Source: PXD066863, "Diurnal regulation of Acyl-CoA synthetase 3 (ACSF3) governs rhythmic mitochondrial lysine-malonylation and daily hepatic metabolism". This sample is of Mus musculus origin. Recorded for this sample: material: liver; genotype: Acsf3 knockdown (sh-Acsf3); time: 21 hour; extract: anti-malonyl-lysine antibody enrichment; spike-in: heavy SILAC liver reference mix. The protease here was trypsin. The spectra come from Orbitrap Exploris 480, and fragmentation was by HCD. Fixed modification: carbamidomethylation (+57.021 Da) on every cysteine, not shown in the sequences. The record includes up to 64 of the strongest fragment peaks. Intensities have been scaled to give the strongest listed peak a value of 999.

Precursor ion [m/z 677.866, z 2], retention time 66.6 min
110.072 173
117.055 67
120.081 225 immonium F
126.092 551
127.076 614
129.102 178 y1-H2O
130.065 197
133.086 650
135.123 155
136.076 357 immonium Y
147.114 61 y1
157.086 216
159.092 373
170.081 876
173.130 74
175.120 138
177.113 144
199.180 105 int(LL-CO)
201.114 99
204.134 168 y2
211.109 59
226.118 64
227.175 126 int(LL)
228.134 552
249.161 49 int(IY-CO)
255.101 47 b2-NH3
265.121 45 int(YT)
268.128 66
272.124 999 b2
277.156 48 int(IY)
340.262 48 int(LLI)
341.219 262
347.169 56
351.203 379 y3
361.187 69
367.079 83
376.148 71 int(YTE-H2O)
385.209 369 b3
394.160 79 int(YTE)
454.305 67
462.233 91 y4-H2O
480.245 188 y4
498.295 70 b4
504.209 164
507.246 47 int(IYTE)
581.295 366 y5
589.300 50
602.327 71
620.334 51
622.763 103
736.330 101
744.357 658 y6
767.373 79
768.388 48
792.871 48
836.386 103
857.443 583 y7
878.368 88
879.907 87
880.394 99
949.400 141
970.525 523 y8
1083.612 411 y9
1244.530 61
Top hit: GK[+86.0004]LLIYTEFGK
P(correct): 0.99
Mods: malonylation on K2
Calculated mass: 1353.7180 Da
Bond coverage: 9 of 10
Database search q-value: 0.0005
Protein: Homogentisate 1,2-dioxygenase (Hgd, O09173)
Protein's organism: Mus musculus